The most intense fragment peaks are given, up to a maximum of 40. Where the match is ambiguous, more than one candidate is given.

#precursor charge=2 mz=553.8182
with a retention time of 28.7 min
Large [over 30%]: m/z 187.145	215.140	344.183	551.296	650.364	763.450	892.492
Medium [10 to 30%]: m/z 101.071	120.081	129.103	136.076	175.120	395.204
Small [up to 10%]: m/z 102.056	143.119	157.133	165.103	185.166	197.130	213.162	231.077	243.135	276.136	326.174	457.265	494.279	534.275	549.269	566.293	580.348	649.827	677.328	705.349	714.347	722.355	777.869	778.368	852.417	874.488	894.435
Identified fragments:
y1 175.12
y3 395.20
y4 494.28
y5 551.30
y6 650.36
y7 763.45
y8 892.49
b2 215.14
b3 344.18
b4 457.27
y5-17 534.28
y8-18 874.49
b2-18 197.13
b3-18 326.17
a2 187.15
internal LV-28 185.17
internal LV 213.16
internal LE 243.14
immonium E 102.06
immonium Y 136.08
Candidates:
1. TLELVGVGYR [0.99]
Modified residues: none | Formula: C50H83N13O15 | Theoretical neutral mass: 1105.6132 Da | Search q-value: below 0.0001 | Protein match: Large ribosomal subunit protein uL6 (rplF, A0A1M6G997) | Precursor neutral mass: 1105.622 Da | Residues the ladder does not order: T1-L2, G8-Y9

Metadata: Taxonomy: Desulfofundulus sp. TPOSR. Sample details: strain: TPOSR (DSM 110707); genome: GCF_011393055.1; material: cells; treatment: lactate (20 mM) as electron donor; time: mid-exponential phase. Digest: trypsin. Acquired on Orbitrap Exploris 480 with HCD.